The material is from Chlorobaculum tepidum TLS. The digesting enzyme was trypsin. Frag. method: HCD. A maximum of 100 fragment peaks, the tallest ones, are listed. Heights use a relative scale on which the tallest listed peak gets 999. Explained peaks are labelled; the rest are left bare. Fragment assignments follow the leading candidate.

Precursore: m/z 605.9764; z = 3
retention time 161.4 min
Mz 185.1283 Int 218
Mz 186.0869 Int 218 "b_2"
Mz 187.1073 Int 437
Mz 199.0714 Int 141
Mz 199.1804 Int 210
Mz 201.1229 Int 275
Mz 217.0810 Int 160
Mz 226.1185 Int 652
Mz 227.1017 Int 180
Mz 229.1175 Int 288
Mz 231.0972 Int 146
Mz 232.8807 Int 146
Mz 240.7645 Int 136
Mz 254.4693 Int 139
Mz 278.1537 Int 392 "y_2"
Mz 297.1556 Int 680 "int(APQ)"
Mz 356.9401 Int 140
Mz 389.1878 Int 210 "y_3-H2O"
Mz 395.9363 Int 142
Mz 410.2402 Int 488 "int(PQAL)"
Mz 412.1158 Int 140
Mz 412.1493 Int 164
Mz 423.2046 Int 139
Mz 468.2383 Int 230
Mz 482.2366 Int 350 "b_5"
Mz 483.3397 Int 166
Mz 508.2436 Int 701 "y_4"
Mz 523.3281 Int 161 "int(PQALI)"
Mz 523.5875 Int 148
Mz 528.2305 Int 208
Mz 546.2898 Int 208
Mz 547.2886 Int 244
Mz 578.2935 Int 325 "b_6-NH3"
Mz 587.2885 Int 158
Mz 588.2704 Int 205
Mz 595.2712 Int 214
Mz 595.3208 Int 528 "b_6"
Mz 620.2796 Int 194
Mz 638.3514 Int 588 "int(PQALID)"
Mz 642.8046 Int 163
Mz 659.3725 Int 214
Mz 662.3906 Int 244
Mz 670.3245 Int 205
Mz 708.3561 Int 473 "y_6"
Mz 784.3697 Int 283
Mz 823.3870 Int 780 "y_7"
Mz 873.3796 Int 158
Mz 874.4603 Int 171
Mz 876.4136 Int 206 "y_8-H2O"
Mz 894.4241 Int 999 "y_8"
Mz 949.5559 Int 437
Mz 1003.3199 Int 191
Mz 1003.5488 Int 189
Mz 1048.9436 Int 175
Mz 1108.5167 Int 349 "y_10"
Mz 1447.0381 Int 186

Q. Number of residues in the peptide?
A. Peptide length = 17 residues.

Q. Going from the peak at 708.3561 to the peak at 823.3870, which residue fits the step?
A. Subtraction gives 115.0309, which matches the residue mass of aspartate (D) (115.0269).

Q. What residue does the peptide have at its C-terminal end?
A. The residue is lysine (K).

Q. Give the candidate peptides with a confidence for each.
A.
#1 NAPQALIDVADTVTEMK [99%]

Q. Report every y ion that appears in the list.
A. y2, y4, y6, y7, y8 and y10.

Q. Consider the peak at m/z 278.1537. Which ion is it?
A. Ion: y_2. m/z: 278.1537. Corresponds to the last 2 residues (MK), charge 1+.

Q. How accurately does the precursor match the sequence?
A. Referenced to the computed m/z of 605.9767, the error is -0.6 ppm.

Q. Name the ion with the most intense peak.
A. m/z 894.4241, ion y_8, the last 8 residues (ADTVTEMK), charge 1+.